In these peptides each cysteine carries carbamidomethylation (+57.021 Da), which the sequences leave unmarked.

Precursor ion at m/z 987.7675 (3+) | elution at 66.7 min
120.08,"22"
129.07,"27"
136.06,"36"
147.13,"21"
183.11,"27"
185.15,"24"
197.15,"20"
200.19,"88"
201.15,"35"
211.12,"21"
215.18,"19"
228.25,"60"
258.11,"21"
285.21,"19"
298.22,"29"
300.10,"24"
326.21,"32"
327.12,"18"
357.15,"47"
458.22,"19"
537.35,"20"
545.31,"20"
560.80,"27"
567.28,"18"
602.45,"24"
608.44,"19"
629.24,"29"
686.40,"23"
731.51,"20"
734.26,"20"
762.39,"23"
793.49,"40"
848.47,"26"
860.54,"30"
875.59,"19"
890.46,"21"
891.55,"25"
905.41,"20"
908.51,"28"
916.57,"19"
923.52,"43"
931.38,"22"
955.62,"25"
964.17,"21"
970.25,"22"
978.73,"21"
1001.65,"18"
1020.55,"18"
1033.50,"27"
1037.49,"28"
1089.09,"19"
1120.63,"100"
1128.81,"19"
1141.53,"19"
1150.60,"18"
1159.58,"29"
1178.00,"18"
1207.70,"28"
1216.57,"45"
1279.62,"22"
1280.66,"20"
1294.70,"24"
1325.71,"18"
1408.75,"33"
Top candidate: NLEADYDTLQENFEELEDGKADM[Oxidation]QK
Confidence: 99%
Also possible: none in contention
Formula: C124H189N31O51S | Monoisotopic mass: 2960.2869 Da | Precursor mass error: -2.1 ppm | Bonds covered: 13 of 24 | Observed mass: 2960.281 Da | Stretches of unproven order: N1-L2, A4-Y6, D7-L9, Q10-F13, G19-K20, D22-Q24
Peak assignments: y1 = 147.13 | y4 = 537.35 | y5 = 608.44 | y7 = 793.49 | y8 = 908.51 | y9 = 1037.49 | y10 = 1150.60 | y11 = 1279.62 | y12 = 1408.75 | y16²⁺ = 964.17 | y19²⁺ = 1128.81 | b2 = 228.25 | b3 = 357.15 | b20²⁺ = 1178.00 | y8-H2O = 890.46 | b8-NH3 = 905.41 | a2 = 200.19 | y17²⁺ or y9-NH3 = 1020.55 | imm F = 120.08 | imm Y = 136.06 | y11 iso1 = 1280.66

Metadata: Organism: Exaiptasia diaphana. Experimental condition: material: host tissue fraction (symbionts removed). The enzyme used for digestion was trypsin. Mass spectrometer Orbitrap Fusion Lumos, fragmentation HCD. Fragment tolerance: 0.5 m/z.